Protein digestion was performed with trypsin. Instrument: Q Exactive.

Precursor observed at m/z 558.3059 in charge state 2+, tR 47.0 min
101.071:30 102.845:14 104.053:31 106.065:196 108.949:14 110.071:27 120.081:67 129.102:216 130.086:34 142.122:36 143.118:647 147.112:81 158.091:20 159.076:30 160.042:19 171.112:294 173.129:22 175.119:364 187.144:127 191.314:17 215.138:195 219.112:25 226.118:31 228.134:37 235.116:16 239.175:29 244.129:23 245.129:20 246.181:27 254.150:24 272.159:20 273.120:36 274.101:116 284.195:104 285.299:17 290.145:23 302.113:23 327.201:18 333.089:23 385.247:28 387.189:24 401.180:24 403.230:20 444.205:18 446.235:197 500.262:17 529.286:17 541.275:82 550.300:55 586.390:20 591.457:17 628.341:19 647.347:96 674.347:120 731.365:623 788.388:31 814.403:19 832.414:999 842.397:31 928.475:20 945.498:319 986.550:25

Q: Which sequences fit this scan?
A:
1) GIITGDLGVDR | firm

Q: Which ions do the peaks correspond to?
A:
  175.119 y1
  290.145 y2
  446.235 y4
  674.347 y6
  731.365 y7
  832.414 y8
  945.498 y9
  171.112 b2
  284.195 b3
  385.247 b4
  158.091 y1-NH3
  273.120 y2-NH3
  814.403 y8-H2O
  928.475 y9-NH3
  143.118 a2
  159.076 TG internal
  187.144 IT-CO internal
  215.138 IT internal
  254.150 ITG-H2O internal
  272.159 ITG internal
  274.101 TGD internal
  387.189 ITGD internal

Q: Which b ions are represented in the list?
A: b2, b3 and b4.

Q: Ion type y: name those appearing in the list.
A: y1, y2, y4, y6, y7, y8 and y9.